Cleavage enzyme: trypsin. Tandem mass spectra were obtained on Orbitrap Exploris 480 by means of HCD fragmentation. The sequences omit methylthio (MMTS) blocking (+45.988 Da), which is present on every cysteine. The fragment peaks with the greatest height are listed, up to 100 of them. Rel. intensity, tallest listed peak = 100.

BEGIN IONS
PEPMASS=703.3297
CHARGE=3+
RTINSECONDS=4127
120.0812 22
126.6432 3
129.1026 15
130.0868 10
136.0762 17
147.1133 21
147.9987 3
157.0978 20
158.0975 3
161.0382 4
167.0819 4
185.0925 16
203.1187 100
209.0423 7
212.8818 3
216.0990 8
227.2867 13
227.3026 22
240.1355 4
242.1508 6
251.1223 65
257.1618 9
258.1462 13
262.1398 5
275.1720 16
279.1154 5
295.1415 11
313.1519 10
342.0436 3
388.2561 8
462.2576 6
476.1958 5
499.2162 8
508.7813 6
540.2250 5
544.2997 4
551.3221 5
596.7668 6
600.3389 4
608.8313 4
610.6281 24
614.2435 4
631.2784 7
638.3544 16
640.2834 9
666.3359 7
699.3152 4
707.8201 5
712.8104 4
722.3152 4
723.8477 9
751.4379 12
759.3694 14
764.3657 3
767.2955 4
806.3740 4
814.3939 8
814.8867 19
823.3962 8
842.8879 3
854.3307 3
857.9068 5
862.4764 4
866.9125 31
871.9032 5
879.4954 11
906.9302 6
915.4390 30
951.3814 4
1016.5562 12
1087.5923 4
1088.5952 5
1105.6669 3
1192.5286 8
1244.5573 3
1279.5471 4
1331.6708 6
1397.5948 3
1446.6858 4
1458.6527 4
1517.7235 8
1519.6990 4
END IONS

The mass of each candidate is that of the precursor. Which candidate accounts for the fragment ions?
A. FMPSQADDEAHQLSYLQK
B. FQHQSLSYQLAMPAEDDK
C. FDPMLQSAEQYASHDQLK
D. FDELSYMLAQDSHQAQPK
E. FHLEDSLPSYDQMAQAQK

Pick A, FMPSQADDEAHQLSYLQK.

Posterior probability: 99%
Peaks accounted for: 251.1223 -> a2; 866.9125 -> y15^2; 915.4390 -> y16^2; 610.6281 -> y16^3; 120.0812 -> immonium F; 147.1133 -> y1; 157.0978 -> int PS-CO; 814.8867 -> y14-NH3^2; 136.0762 -> immonium Y; 275.1720 -> y2; 638.3544 -> y5; 185.0925 -> int PS; 129.1026 -> y1-H2O; 759.3694 -> y13^2; 258.1462 -> y2-NH3; 751.4379 -> y6; 1016.5562 -> y8; 879.4954 -> y7; 295.1415 -> int PSQ-H2O; 313.1519 -> int PSQ; 130.0868 -> y1-NH3; 257.1618 -> y2-H2O; 723.8477 -> y12^2; 823.3962 -> y14^2; 1517.7235 -> y13; 388.2561 -> y3; 814.3939 -> y14-H2O^2; 499.2162 -> int PSQAD; 216.0990 -> int SQ; 666.3359 -> y11^2; 1331.6708 -> y11; 242.1508 -> int QL; 906.9302 -> y16-NH3^2; 508.7813 -> y8^2; 551.3221 -> y4; 279.1154 -> b2; 857.9068 -> y15-H2O^2; 1088.5952 -> y9 13C; 614.2435 -> int PSQADD; 862.4764 -> y7-NH3; 544.2997 -> y9^2; 167.0819 -> int PS-H2O; 1087.5923 -> y9; 1446.6858 -> y12